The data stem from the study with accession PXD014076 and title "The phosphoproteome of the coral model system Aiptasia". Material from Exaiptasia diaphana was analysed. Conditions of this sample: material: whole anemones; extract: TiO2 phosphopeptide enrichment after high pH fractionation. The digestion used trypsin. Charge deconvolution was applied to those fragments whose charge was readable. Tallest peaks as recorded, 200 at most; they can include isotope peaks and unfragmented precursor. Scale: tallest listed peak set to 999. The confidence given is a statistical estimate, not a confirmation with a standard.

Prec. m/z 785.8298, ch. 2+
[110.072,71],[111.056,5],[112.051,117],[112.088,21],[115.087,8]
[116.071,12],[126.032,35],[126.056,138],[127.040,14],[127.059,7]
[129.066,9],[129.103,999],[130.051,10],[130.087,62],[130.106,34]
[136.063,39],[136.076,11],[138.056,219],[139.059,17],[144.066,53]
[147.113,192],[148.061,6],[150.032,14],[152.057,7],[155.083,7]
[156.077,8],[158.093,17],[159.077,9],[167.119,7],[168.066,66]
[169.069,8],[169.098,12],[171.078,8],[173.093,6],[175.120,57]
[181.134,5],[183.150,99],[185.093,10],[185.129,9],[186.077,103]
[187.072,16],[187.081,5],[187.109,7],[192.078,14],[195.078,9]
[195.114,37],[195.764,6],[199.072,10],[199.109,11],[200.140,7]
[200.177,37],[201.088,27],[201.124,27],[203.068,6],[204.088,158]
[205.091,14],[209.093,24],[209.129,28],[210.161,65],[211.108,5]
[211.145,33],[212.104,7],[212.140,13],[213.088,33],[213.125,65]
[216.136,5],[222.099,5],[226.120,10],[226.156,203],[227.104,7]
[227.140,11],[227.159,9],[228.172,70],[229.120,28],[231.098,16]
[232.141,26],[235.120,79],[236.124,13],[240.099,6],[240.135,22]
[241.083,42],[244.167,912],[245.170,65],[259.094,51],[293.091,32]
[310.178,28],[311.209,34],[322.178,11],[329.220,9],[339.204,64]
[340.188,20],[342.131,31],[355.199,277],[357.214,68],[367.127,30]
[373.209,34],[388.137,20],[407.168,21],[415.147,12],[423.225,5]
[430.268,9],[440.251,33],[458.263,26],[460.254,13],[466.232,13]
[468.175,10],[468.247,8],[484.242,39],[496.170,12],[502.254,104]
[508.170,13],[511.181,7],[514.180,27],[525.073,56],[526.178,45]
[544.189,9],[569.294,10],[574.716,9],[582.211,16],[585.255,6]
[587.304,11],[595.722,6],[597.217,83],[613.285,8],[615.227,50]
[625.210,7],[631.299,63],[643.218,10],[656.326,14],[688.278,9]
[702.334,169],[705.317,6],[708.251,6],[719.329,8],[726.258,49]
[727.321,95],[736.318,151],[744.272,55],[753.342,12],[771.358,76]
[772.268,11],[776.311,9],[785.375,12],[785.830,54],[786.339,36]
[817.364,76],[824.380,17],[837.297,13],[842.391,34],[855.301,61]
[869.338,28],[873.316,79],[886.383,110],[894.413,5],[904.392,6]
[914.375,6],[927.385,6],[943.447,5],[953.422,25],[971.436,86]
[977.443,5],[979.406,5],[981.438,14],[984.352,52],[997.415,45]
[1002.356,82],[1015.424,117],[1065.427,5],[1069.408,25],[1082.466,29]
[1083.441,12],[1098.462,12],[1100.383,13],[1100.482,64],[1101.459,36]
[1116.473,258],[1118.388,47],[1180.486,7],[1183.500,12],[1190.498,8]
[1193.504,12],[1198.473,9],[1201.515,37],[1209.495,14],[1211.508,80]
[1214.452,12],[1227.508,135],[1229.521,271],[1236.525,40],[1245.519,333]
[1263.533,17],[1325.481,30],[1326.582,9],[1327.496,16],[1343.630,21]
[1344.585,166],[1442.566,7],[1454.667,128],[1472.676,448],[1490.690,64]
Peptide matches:
* KVETES(+79.97)DAEEEPK, secure
Molecular formula: C61H100N15O31P
Theoretical neutral mass: 1569.6447 Da
Mass error: +0.2 ppm
From protein: Nucleolar protein 56 (A0A913Y311)
Position in protein: 536-548
Taxon: Exaiptasia diaphana
Neutral mass: 1569.645 Da
Order taken from the database: none
Fragment assignments: 129.103 y1-H2O, 130.087 y1-NH3, 130.106 y1-H2O isotope, 147.113 y1, 159.077 internal DA-CO, 173.093 internal AE-CO, 187.072 internal DA, 199.109 internal EP-CO, 200.177 a2, 201.088 internal AE, 201.124 internal VE-CO, 209.093 internal EP-H2O, 210.161 b2-H2O, 211.108 internal VE-H2O, 211.145 b2-NH3, 213.088 internal ET-H2O, 226.156 y2-H2O, 227.104 internal EP, 227.140 y2-NH3, 227.159 y2-H2O isotope, 228.172 b2, 229.120 internal VE, 231.098 internal ET, 241.083 internal EE-H2O, 244.167 y2, 245.170 y2 isotope, 259.094 internal EE, 329.220 a3, 339.204 b3-H2O, 340.188 b3-NH3, 355.199 y3-H2O, 357.214 b3, 373.209 y3, 388.137 internal EEE, 430.268 a4, 440.251 b4-H2O, 458.263 b4, 484.242 y4-H2O, 502.254 y4, 569.294 b5-H2O, 587.304 b5, 613.285 y5-H2O, 631.299 y5, 656.326 b6-H3PO4, 702.334 y6, 771.358 b7-H3PO4, 785.830 parent(2+), 786.339 parent(2+) isotope, 817.364 y7, 842.391 b8-H3PO4, 869.338 b7, 886.383 y8-H3PO4, 971.436 b9-H3PO4, 984.352 y8, 1015.424 y9-H3PO4, 1069.408 b9, 1100.482 b10-H3PO4, 1116.473 y10-H3PO4, 1214.452 y10, 1229.521 b11-H3PO4, 1245.519 y11-H3PO4, 1325.481 y11-H2O, 1326.582 b12-H3PO4, 1327.496 b11, 1344.585 y12-H3PO4, 1442.566 y12